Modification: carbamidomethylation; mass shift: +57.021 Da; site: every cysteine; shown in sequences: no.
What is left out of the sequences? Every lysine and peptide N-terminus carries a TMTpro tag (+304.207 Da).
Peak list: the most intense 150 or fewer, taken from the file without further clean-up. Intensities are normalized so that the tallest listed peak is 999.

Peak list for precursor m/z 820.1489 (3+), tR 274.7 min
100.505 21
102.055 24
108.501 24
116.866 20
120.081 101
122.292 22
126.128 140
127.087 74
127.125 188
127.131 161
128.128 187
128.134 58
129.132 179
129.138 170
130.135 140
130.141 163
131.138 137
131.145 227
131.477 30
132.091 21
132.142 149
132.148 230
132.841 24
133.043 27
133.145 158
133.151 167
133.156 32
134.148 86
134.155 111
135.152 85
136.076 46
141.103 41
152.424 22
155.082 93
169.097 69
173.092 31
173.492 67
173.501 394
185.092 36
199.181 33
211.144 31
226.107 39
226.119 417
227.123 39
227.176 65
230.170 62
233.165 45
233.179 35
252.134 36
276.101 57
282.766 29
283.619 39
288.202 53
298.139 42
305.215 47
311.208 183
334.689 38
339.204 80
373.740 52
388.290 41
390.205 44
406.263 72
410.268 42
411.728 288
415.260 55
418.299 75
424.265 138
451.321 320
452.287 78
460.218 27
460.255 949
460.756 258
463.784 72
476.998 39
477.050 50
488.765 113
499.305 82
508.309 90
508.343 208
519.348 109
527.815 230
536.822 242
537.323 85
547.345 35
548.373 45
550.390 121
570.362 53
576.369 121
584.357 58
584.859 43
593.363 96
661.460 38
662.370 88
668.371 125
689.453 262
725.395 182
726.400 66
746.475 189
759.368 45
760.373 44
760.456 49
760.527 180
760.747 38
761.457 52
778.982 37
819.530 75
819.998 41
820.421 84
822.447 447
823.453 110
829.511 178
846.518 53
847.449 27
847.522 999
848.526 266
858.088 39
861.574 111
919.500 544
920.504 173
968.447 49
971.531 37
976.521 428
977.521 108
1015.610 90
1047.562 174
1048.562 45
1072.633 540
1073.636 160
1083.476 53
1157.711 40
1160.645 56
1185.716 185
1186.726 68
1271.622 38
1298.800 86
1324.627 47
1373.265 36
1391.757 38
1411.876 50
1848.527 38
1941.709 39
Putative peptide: TLGLGTPAGILLAGPPGCGK
Match probability: 99%
PTMs: only the fixed ones; Formula: C98[13C]14H190N24[15N]4O30S; Error: -1.0 ppm; Matched intensity: 72%; Backbone bonds with an ion: 18 of 19; Protein match: Nuclear valosin-containing protein-like (Nvl, Q9DBY8); Protein's organism: Mus musculus; Observed mass: 2457.425 Da; Residues the ladder does not order: P7-A8
Fragment matches: b6 847.522 | y6^2 460.255 | y6 919.500 | b9 1072.633 | y5 822.447 | y7 976.521 | internal-PAG 226.119 | y1 451.321 | y5^2 411.728 | b6+i 848.526 | b4 689.453 | y6^2+i 460.756 | reporter ion 132.148 | reporter ion 131.145 | y2 508.343 | b5 746.475 | reporter ion 127.125 | reporter ion 128.128 | b10 1185.716 | y4 725.395 | reporter ion 129.132 | b6-18 829.511 | y8 1047.562 | y6+i 920.504 | reporter ion 129.138 | reporter ion 133.151 | reporter ion 130.141 | reporter ion 127.131 | b9+i 1073.636 | reporter ion 133.145 | reporter ion 132.142 | reporter ion 130.135 | reporter ion 126.128 | reporter ion 131.138 | y3 668.371 | b3 576.369 | y7^2 488.765 | reporter ion 134.155 | y5+i 823.453 | b2 519.348 | y7+i 977.521 | internal-GP 155.082 | b8 1015.610 | b11 1298.800 | reporter ion 134.148 | reporter ion 135.152 | internal-PAGI 339.204 | internal-PAGIL 452.287 | a6 819.530 | internal-GP-28 127.087 | b1 406.263 | internal-PA 169.097 | b10+i 1186.726 | y4+i 726.400 | internal-IL 227.176 | reporter ion 128.134 | y9 1160.645 | b12 1411.876 | intact tag 305.215 | a3 548.373 | y8+i 1048.562 | internal-PA-28 141.103 | internal-PAG+i 227.123 | y3^2 334.689 | a4 661.460 | internal-GPP 252.134 | internal-IL-28 199.181 | reporter ion 133.156 | imm(C(cam)) 133.043

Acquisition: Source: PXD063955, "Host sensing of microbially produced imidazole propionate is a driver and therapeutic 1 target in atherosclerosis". The sample was obtained from Mus musculus. The protease here was trypsin. Peptides were fragmented with HCD and the spectra were recorded on Orbitrap Fusion.